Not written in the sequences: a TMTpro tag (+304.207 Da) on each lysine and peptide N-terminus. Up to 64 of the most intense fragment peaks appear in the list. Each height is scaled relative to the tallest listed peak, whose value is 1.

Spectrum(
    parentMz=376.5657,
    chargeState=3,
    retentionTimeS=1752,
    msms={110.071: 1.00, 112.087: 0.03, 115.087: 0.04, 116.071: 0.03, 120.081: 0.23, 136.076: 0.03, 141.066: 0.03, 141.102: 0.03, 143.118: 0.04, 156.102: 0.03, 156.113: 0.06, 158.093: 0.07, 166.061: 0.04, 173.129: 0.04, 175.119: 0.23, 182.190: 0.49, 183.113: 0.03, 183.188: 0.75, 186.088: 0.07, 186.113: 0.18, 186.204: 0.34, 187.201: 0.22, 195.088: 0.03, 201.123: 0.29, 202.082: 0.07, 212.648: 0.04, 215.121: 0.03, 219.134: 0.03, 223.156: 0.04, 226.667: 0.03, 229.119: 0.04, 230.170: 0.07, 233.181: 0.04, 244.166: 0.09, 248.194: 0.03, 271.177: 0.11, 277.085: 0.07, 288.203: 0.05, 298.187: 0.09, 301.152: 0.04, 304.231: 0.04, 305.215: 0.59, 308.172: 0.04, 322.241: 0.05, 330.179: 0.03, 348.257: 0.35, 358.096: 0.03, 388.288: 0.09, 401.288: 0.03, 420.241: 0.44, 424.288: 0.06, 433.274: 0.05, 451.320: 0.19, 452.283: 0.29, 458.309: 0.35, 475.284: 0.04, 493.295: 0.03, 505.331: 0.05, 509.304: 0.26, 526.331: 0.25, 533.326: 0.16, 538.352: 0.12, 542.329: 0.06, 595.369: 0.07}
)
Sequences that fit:
- DLHGILR (confidence 99%)
Precursor error: -2.7 ppm | Matched intensity: 37% | Bond coverage: 6 of 6 | Measured neutral mass: 1126.675 Da | Residues whose order the peaks leave open: none
Fragment matches:
110.071,imm. H
112.087,imm. R-NH3
158.093,y(1)-NH3
175.119,y(1)
271.177,y(2)-NH3
288.203,y(2)
298.187,y(5)^2
305.215,intact tag
308.172,internal LHG
401.288,y(3)
420.241,b(1)
458.309,y(4)
505.331,a(2)
533.326,b(2)
595.369,y(5)

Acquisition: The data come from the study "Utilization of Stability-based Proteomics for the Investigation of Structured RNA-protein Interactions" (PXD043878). The sample was taken from Homo sapiens. Sample details: strain: LNCaP; material: nuclear lysate. Proteolytic enzyme: trypsin. The instrument in this experiment was Orbitrap Exploris 480; ions were fragmented by HCD.